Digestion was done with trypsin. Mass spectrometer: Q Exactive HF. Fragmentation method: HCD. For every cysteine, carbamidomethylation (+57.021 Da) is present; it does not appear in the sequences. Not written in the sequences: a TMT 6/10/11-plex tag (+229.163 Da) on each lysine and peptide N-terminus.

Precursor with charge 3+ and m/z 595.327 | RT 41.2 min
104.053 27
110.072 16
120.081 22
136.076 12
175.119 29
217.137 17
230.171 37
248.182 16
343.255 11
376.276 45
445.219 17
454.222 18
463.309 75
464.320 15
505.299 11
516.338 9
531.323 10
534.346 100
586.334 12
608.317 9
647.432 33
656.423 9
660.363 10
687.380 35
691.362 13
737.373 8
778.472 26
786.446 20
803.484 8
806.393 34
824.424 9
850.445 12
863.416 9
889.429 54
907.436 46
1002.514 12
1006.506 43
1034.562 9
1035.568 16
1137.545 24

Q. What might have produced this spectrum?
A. FQGEDTVMIASK
Confidence: 99%

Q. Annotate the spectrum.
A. y3 (534.35); y2 (463.31); b6-H2O (889.43); b6 (907.44); y1 (376.28); b7 (1006.51); whole tag (230.17); b5 (806.39); y4 (647.43); imm(M) (104.05); y5 (778.47); b8 (1137.55); imm(F) (120.08); b4 (691.36); b2 (505.30); y3-H2O (516.34)

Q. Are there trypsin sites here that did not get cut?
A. Count: 0.